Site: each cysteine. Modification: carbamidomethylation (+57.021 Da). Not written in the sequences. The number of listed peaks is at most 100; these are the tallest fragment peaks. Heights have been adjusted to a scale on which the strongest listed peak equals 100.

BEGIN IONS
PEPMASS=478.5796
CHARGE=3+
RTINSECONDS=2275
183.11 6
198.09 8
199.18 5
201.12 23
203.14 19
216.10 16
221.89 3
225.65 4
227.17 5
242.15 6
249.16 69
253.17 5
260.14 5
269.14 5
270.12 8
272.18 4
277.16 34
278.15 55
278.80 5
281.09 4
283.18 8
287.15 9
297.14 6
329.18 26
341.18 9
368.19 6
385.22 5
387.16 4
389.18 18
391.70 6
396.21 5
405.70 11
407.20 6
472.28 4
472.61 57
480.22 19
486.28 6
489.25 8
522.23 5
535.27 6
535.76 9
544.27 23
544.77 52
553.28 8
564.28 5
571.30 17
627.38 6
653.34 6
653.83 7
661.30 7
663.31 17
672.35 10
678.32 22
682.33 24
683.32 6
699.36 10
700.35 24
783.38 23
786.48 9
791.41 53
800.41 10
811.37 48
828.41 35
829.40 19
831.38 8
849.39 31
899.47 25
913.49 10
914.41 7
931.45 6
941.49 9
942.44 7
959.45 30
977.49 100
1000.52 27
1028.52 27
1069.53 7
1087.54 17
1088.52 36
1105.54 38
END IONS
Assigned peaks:
- b3-H2O, 198.09
- b3, 216.10
- y2-H2O, 260.14
- y2, 278.15
- b4, 329.18
- internal-LRD, 385.22
- y3-H2O, 389.18
- y6^2, 396.21
- y3, 407.20
- y7^2, 489.25
- y4, 522.23
- y8-H2O^2, 544.27
- y8-NH3^2, 544.77
- y8^2, 553.28
- internal-WLRD, 571.30
- y10^2, 653.34
- y5-NH3, 661.30
- y5, 678.32
- y6, 791.41
- y7, 977.49
- y8-H2O, 1087.54
- y8-NH3, 1088.52
- y8, 1105.54
Likeliest peptide: GASIQWLRDEMK (99%)
Mods: none; Matched intensity: 40%; Backbone bonds with an ion: 9 of 11; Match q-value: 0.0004; Cleavage: one end was not made by the enzyme; Stretches of unproven order: G1-A2, M11-K12

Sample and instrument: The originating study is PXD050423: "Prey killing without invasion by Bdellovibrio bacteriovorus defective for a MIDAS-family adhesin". Recorded for this sample: organism: Escherichia coli prey with Bdellovibrio bacteriovorus predator; strain: B. bacteriovorus HD100 Δbd0875 on E. coli S17-1; material: empty bdelloplasts enriched by Percoll gradient; genotype: predator deletion of bd0875 (MIDAS adhesin). Enzymatic digestion was performed using trypsin. For these measurements the instrument was Q Exactive and fragmentation was done by HCD.